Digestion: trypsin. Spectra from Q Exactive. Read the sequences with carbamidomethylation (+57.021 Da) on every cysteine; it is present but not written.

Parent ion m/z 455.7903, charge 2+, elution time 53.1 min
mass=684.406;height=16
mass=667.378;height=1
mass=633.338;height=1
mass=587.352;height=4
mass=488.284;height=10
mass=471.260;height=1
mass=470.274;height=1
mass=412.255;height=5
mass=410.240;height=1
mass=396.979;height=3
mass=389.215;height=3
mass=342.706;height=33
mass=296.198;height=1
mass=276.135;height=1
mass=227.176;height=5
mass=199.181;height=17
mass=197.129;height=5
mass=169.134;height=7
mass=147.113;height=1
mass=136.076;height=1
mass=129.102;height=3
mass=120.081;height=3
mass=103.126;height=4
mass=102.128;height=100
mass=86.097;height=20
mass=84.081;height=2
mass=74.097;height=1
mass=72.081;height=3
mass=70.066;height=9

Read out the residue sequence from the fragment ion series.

Precursor m/z 455.7903, charge 2+, neutral mass 909.566 Da.

y ladder from the C-terminus, baseline water + proton = 19.018:
y1 147.113: +128.095 = K
y3 389.215: +242.102 = perhaps N + Q (order unknown)
y4 488.284: +99.069 = V
y5 587.352: +99.068 = V
y6 684.406: +97.054 = P
Whole peptide (MH+) minus the last y ion: 226.17 = possibly L/I + L/I

Sequence with mass gaps: <gap 226.17>PVV<gap 242.102>K.

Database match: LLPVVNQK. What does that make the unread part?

226.17 = LL (calculated 226.168)
242.102 = NQ (calculated 242.102)
The peptide's calculated mass is 909.565 Da.

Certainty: 99%
Annotated peaks:
70.066: Imm-P
72.081: Imm-V
84.081: Imm-K-NH3
86.097: Imm-L/I
129.102: y1-H2O+
147.113: y1+
169.134: internal PV-CO
197.129: internal PV
199.181: a2+
227.176: b2+
296.198: internal PVV
342.706: y6++
389.215: y3+
410.240: internal PVVN
470.274: y4-H2O+
471.260: y4-NH3+
488.284: y4+
587.352: y5+
667.378: y6-NH3+
684.406: y6+